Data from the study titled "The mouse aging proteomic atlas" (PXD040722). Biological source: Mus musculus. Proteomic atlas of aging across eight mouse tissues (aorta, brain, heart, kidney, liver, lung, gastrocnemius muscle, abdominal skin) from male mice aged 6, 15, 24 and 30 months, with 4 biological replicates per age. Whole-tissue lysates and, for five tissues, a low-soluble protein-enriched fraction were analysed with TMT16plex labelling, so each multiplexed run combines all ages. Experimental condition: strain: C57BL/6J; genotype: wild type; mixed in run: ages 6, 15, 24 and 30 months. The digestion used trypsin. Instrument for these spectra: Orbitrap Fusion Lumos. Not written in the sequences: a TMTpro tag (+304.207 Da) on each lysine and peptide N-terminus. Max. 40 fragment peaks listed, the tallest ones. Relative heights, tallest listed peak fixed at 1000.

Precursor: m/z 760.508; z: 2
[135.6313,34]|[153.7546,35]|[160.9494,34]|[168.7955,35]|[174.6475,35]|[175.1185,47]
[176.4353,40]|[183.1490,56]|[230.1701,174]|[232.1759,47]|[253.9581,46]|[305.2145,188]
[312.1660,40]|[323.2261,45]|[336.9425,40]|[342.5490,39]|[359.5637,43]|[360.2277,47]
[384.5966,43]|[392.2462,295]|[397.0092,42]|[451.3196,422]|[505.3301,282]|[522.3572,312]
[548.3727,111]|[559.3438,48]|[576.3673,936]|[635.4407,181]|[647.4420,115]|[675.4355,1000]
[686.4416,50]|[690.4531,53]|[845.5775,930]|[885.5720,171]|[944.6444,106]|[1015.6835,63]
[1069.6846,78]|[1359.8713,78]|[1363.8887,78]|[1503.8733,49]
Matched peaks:
cleaved tag 305.2145
b1 392.2462
y1 451.3196
b2 505.3301
y2 522.3572
a3 548.3727
b3 576.3673
y3 635.4407
a4 647.4420
b4 675.4355
y5 845.5775
b6 885.5720
y6 944.6444
y7 1015.6835
b8 1069.6846
ID: SLAVPIIAK
Confidence in the match: 99%
Modified residues: only the fixed ones
Chemical formula: C59[13C]14H128N12[15N]4O17
Calculated mass: 1518.9994 Da
Intensity explained: 80%
Cleavages seen: 7 of 8
Precursor neutral mass: 1519.001 Da